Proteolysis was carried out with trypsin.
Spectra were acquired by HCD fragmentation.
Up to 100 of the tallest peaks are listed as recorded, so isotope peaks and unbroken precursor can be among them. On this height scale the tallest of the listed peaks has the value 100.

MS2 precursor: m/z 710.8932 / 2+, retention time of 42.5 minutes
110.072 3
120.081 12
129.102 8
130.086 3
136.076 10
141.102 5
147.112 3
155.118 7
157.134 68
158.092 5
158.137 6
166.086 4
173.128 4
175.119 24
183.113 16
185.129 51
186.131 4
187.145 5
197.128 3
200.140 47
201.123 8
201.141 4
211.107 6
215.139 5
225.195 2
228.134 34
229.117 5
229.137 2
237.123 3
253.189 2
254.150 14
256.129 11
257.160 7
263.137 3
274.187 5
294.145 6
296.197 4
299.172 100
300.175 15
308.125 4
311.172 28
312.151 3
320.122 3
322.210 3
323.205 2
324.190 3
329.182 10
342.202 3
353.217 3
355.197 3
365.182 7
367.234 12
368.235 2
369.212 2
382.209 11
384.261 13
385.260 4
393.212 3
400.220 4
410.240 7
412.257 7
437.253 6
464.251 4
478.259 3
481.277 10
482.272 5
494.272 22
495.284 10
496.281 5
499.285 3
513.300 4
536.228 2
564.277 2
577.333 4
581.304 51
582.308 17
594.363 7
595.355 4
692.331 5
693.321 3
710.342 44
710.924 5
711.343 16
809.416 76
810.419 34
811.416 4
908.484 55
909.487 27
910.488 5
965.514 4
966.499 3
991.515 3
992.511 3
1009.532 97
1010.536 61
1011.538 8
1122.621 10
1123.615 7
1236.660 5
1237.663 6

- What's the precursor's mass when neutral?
  1419.772 Da, obtained as 2 × (m/z − 1.00728).

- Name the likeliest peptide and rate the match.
  AINITVVESGYVR (confidence 0.99)

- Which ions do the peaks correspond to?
  136.076 immonium Y, 157.134 a2, 158.092 y1-NH3, 158.137 a2 M+1, 173.128 int(TV-CO), 175.119 y1, 183.113 int(TV-H2O), 185.129 b2, 186.131 b2 M+1, 187.145 int(IT-CO), 197.128 int(IT-H2O), 200.140 int(IN-CO), 201.123 int(TV), 201.141 int(IN-CO) M+1, 211.107 int(VE-H2O), 215.139 int(IT), 228.134 int(IN), 229.117 int(VE), 229.137 int(IN) M+1, 257.160 y2-NH3, 263.137 int(YV), 274.187 y2, 299.172 b3, 300.175 b3 M+1, 308.125 int(SGY), 311.172 int(NIT-H2O), 329.182 int(NIT), 384.261 a4, 412.257 b4, 437.253 y3, 494.272 y4, 496.281 b5-NH3, 513.300 b5, 564.277 y5-NH3, 581.304 y5, 582.308 y5 M+1, 594.363 b6-H2O, 692.331 y6-H2O, 693.321 y6-NH3, 809.416 y7, 810.419 y7 M+1, 811.416 y7 M+2, 908.484 y8, 909.487 y8 M+1, 910.488 y8 M+2, 991.515 y9-H2O, 992.511 y9-NH3, 1009.532 y9, 1010.536 y9 M+1, 1011.538 y9 M+2, 1122.621 y10, 1123.615 y10 M+1, 1236.660 y11, 1237.663 y11 M+1